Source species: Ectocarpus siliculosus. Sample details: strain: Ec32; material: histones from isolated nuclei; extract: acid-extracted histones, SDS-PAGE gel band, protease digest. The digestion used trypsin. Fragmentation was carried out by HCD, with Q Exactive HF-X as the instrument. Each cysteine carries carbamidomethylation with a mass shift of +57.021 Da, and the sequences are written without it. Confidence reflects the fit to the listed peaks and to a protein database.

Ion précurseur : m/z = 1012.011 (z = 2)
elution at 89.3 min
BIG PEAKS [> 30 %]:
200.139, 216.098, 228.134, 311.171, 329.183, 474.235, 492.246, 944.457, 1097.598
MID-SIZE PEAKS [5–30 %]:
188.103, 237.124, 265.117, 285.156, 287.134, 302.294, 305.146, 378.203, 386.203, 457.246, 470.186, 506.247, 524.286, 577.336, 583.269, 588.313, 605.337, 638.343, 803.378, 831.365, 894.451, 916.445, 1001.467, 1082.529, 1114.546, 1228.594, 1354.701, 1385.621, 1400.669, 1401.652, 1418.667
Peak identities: 305.146 y_3 +NTA, 228.134 b_2 +NI, 329.183 b_3 +T, 492.246 b_4 +Y, 287.134 y_3-H2O, 457.246 y_5-H2O, 1354.701 y_15-CH4SO, 311.171 b_3-H2O, 474.235 b_4-H2O, 200.139 a_2, 188.103 internal NT-CO, 216.098 internal NT, 237.124 internal TY-CO, 265.117 internal TY, 285.156 internal GLN, 378.203 internal ITY, 386.203 internal GLNT
Suggested sequence: NITYLPTGGGSNM(+15.99)LLGLNTA
Reliability: probable, 90%
Not ruled out: none
Formula: C87H143N23O30S
Theoretical neutral mass: 2022.0092 Da
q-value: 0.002
Source protein: Prohibitin (Phb1, D7FVV6)
Neutral mass: 2022.007 Da
Order taken from the database: N1-I2, L5-L17, N18-A20